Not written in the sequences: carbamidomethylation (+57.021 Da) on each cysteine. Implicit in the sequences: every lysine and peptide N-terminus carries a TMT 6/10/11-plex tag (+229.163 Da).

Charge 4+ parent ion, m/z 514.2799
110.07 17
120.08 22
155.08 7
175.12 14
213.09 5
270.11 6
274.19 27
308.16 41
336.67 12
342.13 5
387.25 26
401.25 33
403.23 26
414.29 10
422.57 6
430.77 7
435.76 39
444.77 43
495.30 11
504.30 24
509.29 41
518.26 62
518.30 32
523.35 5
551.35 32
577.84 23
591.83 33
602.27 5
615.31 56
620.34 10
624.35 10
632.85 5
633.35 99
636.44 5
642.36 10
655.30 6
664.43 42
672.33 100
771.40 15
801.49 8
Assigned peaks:
175.12 → y1 +R
274.19 → y2 +V
403.23 → y3 +E
518.26 → y4 +D
615.31 → y5 +P
308.16 → y5^2+
672.33 → y6 +G
336.67 → y6^2+
771.40 → y7 +V
414.29 → b2 +AL
551.35 → b3 +H
664.43 → b4 +L
801.49 → b5 +H
401.25 → b5^2+
444.77 → b6^2+ +S
518.30 → b7^2+ +F
591.83 → b8^2+ +F
642.36 → b9^2+ +T
655.30 → y6-NH3
435.76 → b6-H2O^2+
509.29 → b7-H2O^2+
633.35 → b9-H2O^2+
523.35 → a3
636.44 → a4
155.08 → internal-GP
213.09 → internal-PD
270.11 → internal-GPD
342.13 → internal-PDE
110.07 → imm. H
120.08 → imm. F
Candidate: ALHLHSFFTVGPDEVR [confident]
Modified residues: only the fixed ones | Chemical formula: C92[13C]4H145N24[15N]O25 | Explained intensity: 87% | From protein: Obg-like ATPase 1 (CTHT_0053310, G0SDX2) | Position in protein: 441-456 | Precursor neutral mass: 2053.090 Da

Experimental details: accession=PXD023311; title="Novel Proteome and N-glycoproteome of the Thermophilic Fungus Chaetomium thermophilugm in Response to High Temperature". organism=Thermochaetoides thermophila. Digestion enzyme: trypsin. The mass spectrometer used was Q Exactive Plus, with HCD as the fragmentation method.